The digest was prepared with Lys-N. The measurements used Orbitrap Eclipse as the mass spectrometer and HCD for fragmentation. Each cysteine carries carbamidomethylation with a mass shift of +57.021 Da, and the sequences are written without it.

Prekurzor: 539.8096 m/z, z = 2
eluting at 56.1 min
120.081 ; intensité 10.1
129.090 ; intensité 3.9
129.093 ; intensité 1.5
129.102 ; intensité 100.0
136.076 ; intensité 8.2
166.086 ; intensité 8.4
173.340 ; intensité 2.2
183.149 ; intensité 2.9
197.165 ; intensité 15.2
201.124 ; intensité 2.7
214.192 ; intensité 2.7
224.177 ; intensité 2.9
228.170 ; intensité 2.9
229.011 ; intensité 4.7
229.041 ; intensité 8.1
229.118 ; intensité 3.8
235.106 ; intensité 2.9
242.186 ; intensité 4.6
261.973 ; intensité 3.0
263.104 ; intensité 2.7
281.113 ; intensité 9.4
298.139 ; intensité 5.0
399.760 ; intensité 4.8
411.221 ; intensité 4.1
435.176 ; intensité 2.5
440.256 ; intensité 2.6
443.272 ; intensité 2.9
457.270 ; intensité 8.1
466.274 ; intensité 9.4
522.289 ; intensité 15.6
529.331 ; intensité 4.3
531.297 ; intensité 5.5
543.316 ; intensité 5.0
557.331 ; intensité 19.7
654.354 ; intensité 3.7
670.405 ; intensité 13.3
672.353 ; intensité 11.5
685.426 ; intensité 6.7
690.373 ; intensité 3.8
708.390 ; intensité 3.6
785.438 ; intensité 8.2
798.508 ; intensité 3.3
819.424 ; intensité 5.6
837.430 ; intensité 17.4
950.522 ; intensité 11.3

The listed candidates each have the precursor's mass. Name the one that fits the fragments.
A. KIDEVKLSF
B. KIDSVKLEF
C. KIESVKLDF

Chosen: C (KIESVKLDF).

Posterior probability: 99%
Explained peaks:
- y1 +F, 166.09
- y2 +D, 281.11
- y4 +KL, 522.29
- y6 +SV, 708.39
- y7 +E, 837.43
- y8 +I, 950.52
- b2 +KI, 242.19
- b5 +ESV, 557.33
- b6 +K, 685.43
- b7 +L, 798.51
- b7++, 399.76
- b8++ +D, 457.27
- y2-H2O, 263.10
- y6-H2O, 690.37
- y7-H2O, 819.42
- b2-H2O, 224.18
- b4-H2O, 440.26
- a2, 214.19
- a5, 529.33
- precursor-NH3++, 531.30
- imm F, 120.08